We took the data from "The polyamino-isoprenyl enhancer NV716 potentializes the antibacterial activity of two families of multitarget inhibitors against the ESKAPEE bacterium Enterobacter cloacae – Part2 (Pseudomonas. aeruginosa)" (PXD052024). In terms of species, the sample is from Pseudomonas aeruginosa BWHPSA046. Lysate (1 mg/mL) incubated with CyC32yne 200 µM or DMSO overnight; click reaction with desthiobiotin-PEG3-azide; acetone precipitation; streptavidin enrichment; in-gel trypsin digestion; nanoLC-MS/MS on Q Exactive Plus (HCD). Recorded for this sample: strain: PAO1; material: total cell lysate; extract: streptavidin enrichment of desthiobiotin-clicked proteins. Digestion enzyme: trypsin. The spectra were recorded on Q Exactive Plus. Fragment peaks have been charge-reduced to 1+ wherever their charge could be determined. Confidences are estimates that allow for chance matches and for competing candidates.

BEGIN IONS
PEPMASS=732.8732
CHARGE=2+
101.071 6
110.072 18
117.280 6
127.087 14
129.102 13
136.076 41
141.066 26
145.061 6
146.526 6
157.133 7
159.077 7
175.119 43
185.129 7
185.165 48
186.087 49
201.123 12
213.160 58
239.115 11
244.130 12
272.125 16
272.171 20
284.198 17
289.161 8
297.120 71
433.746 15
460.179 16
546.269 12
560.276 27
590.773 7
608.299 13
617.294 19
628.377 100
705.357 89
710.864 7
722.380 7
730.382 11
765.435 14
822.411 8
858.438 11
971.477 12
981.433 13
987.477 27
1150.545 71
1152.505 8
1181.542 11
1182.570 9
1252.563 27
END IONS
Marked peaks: 608.299: y5 | 705.357: y6 +P | 981.433: y8 +EM(+15.99) | 1181.542: y10 +SL | 1252.563: y11 +A | 213.160: b2 +VL | 284.198: b3 +A | 129.102: y1-H2O | 244.130: y2-NH3 | 185.165: a2 | 136.076: immonium Y
ID: VLASLEM(+15.99)PPSYNK - 90%
PTMs: oxidation on M7
Error: -0.8 ppm
Matched intensity: 32%
Cleavages seen: 5 of 12
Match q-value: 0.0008
Protein match: Transcriptional regulator FleQ (fleQ, G3XCV0)
Location: 101-113
Order taken from the database: V1-L2, S4-L5, E6-M7, P9-K13